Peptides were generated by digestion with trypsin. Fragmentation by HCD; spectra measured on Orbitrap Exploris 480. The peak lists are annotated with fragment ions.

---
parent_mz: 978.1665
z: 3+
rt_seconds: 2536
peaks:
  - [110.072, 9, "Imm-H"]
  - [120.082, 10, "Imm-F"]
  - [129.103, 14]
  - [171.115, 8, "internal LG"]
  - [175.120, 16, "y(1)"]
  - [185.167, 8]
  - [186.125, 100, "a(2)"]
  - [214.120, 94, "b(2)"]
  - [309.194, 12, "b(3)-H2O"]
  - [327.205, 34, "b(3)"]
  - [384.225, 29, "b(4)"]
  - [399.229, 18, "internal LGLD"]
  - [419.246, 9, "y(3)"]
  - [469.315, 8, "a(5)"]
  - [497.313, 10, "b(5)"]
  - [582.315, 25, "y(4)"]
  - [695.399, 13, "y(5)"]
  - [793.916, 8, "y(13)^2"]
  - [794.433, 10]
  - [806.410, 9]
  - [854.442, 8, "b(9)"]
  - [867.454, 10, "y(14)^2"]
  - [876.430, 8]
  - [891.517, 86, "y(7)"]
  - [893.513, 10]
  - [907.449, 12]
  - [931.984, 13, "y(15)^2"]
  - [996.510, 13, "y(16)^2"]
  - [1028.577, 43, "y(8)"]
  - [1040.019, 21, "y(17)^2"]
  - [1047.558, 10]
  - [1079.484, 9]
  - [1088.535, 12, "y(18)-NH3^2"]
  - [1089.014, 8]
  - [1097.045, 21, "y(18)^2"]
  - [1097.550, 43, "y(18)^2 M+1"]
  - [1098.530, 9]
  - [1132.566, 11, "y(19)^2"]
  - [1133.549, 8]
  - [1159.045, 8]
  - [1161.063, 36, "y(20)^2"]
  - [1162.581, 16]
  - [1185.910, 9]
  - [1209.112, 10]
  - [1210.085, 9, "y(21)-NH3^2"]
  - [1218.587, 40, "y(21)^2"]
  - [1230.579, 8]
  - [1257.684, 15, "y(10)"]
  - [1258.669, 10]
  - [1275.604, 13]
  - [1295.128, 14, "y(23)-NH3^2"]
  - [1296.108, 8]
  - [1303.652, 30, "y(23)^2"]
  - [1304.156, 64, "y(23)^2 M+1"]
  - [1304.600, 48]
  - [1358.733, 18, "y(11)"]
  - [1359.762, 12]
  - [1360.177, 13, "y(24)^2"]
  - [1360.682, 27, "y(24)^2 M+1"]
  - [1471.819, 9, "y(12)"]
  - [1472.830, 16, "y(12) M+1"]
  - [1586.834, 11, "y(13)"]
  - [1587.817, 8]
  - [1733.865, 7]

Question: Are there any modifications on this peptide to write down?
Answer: No, none to report.

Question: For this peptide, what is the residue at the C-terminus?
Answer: R, that is, arginine.

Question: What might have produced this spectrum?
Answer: NVLGLDGANSEEFDLTTQHPVIYLMR
Assignment confidence: 99%
Alternatives: none found

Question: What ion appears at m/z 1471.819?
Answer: The m/z 1471.819 peak is y(12), meaning the last 12 residues (LTTQHPVIYLMR), charge 1+.

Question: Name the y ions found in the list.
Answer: y1, y3, y4, y5, y7, y8, y10, y11, y12, y13, y14, y15, y16, y17, y18, y19, y20, y21, y23 and y24.

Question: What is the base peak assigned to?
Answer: Identity of m/z 186.125: a(2) - the first 2 residues (NV), charge 1+, minus CO.

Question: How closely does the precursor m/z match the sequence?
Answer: Using the theoretical m/z of 978.1552, one obtains an error of +11.6 ppm.